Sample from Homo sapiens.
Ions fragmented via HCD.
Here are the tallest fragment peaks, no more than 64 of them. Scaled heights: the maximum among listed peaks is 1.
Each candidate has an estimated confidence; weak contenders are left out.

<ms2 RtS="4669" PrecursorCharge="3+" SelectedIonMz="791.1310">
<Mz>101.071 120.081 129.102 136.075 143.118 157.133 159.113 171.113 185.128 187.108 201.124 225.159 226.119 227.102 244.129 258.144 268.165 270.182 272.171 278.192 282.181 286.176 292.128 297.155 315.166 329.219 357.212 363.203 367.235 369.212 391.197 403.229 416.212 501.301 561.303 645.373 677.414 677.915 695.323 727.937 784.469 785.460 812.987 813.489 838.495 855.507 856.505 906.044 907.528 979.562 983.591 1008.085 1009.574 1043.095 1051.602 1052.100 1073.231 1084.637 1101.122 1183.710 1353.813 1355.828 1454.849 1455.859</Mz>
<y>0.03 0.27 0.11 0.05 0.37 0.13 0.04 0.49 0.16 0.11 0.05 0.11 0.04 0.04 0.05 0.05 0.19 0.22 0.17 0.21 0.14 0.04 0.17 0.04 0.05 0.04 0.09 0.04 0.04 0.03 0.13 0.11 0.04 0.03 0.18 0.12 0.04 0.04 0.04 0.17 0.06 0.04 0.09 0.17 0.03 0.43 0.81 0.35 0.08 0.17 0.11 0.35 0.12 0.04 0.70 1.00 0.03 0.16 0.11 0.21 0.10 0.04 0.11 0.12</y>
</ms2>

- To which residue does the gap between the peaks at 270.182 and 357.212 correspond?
  The gap amounts to 87.030; the matching residue is serine (S) at residue mass 87.032.

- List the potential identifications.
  {"GLVSGFVSGITGIVTKPIKGAQKGG": "99%"}

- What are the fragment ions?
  [(101.071, "imm. Q"), (120.081, "imm. F"), (143.118, "a2"), (159.113, "VS-CO internal"), (171.113, "b2"), (187.108, "VS internal"), (201.124, "VT internal"), (244.129, "y3-NH3"), (258.144, "SGI internal"), (270.182, "b3"), (292.128, "SGF internal"), (329.219, "a4"), (357.212, "b4"), (391.197, "VSGF internal"), (561.303, "b6"), (645.373, "y7"), (677.414, "y14^2"), (677.915, "y14^2 13C"), (727.937, "y15^2"), (784.469, "y16^2"), (785.460, "prec-NH3^3"), (812.987, "y17^2"), (813.489, "y17^2 13C"), (838.495, "y9-NH3"), (855.507, "y9"), (856.505, "y18^2"), (906.044, "y19^2"), (979.562, "y20^2"), (983.591, "y10"), (1008.085, "y21^2"), (1043.095, "y22-NH3^2"), (1051.602, "y22^2"), (1052.100, "y22^2 13C"), (1084.637, "y11"), (1101.122, "y23^2"), (1183.710, "y12"), (1353.813, "y14"), (1454.849, "y15"), (1455.859, "y15 13C")]

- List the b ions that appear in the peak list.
  b2, b3, b4 and b6.

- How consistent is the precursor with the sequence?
  Using the theoretical m/z of 791.1284, one obtains an error of +3.2 ppm.

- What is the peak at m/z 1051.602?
  m/z 1051.602: y22^2, the last 22 residues (SGFVSGITGIVTKPIKGAQKGG), charge 2+.